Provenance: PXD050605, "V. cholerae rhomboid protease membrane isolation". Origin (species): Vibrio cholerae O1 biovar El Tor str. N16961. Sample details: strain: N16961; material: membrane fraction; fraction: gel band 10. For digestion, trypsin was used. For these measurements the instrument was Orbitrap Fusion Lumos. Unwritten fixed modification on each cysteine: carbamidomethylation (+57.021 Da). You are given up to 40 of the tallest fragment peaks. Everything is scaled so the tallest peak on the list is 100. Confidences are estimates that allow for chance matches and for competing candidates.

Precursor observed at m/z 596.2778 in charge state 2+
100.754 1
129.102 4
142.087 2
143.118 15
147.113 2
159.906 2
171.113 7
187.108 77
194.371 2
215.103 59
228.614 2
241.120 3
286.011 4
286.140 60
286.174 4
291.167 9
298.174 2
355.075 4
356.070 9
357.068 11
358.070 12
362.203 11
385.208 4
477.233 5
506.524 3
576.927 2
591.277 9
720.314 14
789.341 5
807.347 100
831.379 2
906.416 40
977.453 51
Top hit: DVAVSENDAGSK
Confidence: 99%
Modifications: none | Elemental formula: C47H78N14O22 | Monoisotopic mass: 1190.5415 Da | Cleavages seen: 9 of 11 | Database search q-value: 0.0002 | Organism: Vibrio cholerae | Order taken from the database: D1-V2, G10-S11
Labelled peaks:
100.754 1 none
129.102 4 y1-H2O
142.087 2 none
143.118 15 internal VA-CO
147.113 2 y1
159.906 2 none
171.113 7 internal VA
187.108 77 a2
194.371 2 none
215.103 59 b2
228.614 2 none
241.120 3 none
286.011 4 none
286.140 60 b3
286.174 4 none
291.167 9 y3
298.174 2 none
355.075 4 none
356.070 9 none
357.068 11 none
358.070 12 none
362.203 11 y4
385.208 4 b4
477.233 5 y5
506.524 3 none
576.927 2 none
591.277 9 y6
720.314 14 y7
789.341 5 y8-H2O
807.347 100 y8
831.379 2 none
906.416 40 y9
977.453 51 y10